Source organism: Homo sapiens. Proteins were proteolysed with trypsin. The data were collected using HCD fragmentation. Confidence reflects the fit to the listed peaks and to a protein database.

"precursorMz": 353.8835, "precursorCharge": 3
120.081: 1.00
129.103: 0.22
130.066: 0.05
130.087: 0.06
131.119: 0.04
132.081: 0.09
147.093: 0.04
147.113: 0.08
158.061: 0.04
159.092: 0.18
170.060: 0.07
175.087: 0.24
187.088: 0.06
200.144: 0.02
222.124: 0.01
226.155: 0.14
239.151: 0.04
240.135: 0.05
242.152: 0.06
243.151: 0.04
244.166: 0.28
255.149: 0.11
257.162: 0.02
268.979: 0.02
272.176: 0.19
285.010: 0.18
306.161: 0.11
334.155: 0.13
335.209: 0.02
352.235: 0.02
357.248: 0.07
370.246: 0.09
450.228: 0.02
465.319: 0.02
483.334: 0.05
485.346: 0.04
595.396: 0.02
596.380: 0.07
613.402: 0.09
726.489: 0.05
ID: FWIQKLPK
Confidence in the match: 0.99
Precursor error: +0.9 ppm | Share of listed intensity explained: 65% | Protein match: Ubiquitin carboxyl-terminal hydrolase 3 (USP3, Q9Y6I4) | Residues: 398-405 | Protein's organism: Homo sapiens | Order taken from the database: F1-W2
Assignments:
120.081: 1.00 (F immonium)
129.103: 0.22 (y1-H2O)
130.066: 0.05 (unassigned)
130.087: 0.06 (y1-NH3)
131.119: 0.04 (unassigned)
132.081: 0.09 (unassigned)
147.093: 0.04 (unassigned)
147.113: 0.08 (y1)
158.061: 0.04 (unassigned)
159.092: 0.18 (W immonium)
170.060: 0.07 (unassigned)
175.087: 0.24 (unassigned)
187.088: 0.06 (unassigned)
200.144: 0.02 (unassigned)
222.124: 0.01 (unassigned)
226.155: 0.14 (y2-H2O)
239.151: 0.04 (unassigned)
240.135: 0.05 (unassigned)
242.152: 0.06 (int. IQ)
243.151: 0.04 (unassigned)
244.166: 0.28 (y2)
255.149: 0.11 (unassigned)
257.162: 0.02 (int. QK)
268.979: 0.02 (unassigned)
272.176: 0.19 (unassigned)
285.010: 0.18 (unassigned)
306.161: 0.11 (a2)
334.155: 0.13 (b2)
335.209: 0.02 (unassigned)
352.235: 0.02 (unassigned)
357.248: 0.07 (y3)
370.246: 0.09 (int. IQK)
450.228: 0.02 (unassigned)
465.319: 0.02 (unassigned)
483.334: 0.05 (unassigned)
485.346: 0.04 (y4)
595.396: 0.02 (unassigned)
596.380: 0.07 (y5-NH3)
613.402: 0.09 (y5)
726.489: 0.05 (y6)